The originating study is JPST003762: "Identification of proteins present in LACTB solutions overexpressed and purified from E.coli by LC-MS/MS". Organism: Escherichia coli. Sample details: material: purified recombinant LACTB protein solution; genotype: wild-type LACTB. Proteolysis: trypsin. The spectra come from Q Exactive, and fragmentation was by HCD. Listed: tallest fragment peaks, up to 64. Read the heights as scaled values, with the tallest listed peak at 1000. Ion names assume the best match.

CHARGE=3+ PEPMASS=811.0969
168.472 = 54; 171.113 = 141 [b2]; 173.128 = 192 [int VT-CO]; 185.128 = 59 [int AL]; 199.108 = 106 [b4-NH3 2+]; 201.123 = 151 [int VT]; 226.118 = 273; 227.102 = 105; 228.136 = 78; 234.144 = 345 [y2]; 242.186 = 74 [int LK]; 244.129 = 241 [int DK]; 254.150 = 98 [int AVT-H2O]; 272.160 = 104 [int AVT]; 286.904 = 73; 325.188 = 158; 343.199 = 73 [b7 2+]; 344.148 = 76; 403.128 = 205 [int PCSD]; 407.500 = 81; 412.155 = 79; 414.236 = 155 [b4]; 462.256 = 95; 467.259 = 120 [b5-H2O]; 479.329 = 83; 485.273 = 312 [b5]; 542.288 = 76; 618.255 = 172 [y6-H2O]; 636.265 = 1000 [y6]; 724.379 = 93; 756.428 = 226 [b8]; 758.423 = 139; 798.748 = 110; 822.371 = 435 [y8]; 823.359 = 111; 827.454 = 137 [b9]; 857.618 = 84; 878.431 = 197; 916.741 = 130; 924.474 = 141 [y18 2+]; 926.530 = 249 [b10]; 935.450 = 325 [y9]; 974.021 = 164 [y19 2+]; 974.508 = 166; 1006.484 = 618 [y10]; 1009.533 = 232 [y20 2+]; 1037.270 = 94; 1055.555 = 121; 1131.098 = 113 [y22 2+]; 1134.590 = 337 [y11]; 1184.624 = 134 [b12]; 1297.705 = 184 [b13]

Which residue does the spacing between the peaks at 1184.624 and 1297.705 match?
The separation is 113.081, consistent with leucine or isoleucine (L/I) at residue mass 113.084.

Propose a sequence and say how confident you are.
GIDKAVTAAVEELKALSVPCSDSK (99%)

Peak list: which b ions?
b2, b4, b5, b7, b8, b9, b10, b12 and b13.

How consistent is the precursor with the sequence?
With a calculated m/z of 811.0965, the error comes to +0.5 ppm.

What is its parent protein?
Chaperonin GroEL (groEL, P0A6F7), residues 119 to 142.